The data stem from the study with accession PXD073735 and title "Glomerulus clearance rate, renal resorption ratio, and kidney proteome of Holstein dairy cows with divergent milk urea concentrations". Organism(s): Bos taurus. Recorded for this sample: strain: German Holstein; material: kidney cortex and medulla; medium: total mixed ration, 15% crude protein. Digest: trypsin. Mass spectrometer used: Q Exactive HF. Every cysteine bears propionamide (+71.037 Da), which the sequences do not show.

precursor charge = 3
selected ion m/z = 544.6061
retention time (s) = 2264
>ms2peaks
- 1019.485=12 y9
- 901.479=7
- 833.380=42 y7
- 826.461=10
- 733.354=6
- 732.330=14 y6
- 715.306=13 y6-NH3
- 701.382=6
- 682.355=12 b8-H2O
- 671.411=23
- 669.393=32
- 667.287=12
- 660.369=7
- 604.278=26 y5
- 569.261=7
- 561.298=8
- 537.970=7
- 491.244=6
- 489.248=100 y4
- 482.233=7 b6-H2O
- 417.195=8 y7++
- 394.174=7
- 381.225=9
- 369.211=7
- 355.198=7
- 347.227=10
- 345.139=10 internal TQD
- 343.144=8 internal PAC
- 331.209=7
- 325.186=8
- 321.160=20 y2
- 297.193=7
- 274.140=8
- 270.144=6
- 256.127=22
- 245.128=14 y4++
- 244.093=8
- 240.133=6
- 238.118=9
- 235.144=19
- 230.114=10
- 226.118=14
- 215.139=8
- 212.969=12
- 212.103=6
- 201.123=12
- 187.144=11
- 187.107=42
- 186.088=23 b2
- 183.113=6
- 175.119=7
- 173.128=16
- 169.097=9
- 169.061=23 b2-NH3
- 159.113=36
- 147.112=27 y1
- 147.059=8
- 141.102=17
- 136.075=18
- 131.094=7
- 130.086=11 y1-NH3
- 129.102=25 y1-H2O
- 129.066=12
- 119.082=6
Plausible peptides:
- GQGSVALSVTQDPACK	near certain
Modifications: only the fixed ones
Formula: C67H114N20O25S
Calculated monoisotopic mass: 1630.7985 Da
Precursor mass error: -1.2 ppm
Matched intensity: 43%
Backbone bonds with an ion: 8 of 15
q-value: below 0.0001
Protein: 3-hydroxyanthranilate 3,4-dioxygenase (HAAO, Q0VCA8)
Protein's organism: Bos taurus
Precursor neutral mass: 1630.796 Da